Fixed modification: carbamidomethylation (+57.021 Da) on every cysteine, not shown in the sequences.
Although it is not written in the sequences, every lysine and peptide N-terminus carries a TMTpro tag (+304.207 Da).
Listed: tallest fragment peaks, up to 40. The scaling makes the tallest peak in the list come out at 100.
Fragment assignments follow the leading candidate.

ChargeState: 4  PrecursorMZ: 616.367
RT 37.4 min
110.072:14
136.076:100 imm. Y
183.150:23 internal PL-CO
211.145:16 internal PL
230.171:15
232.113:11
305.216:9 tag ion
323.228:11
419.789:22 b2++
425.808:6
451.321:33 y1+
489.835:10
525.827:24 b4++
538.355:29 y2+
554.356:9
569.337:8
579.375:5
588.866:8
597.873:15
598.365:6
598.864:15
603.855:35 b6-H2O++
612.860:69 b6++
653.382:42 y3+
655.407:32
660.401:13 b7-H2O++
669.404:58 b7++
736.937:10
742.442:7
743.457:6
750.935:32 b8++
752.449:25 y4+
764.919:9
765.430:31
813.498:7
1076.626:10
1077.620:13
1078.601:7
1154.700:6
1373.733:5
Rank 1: TKPDSSIYPLVDSK
Assignment confidence: 0.99
Elemental formula: C93[13C]21H187N19[15N]6O33
Calculated monoisotopic mass: 2461.4250 Da
Share of listed intensity explained: 66%
Backbone bonds with an ion: 9 of 13
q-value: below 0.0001
Protein: Serine/arginine repetitive matrix protein 2 (Srrm2, Q8BTI8)
Position in protein: 1103-1116
Order not fixed by the main ion series: T1-K2, P3-D4, P9-L10

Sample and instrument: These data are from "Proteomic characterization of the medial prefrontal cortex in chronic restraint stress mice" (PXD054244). Species: Mus musculus. Sample details: material: medial prefrontal cortex. The digestion used trypsin. These spectra were measured on Orbitrap Fusion Lumos.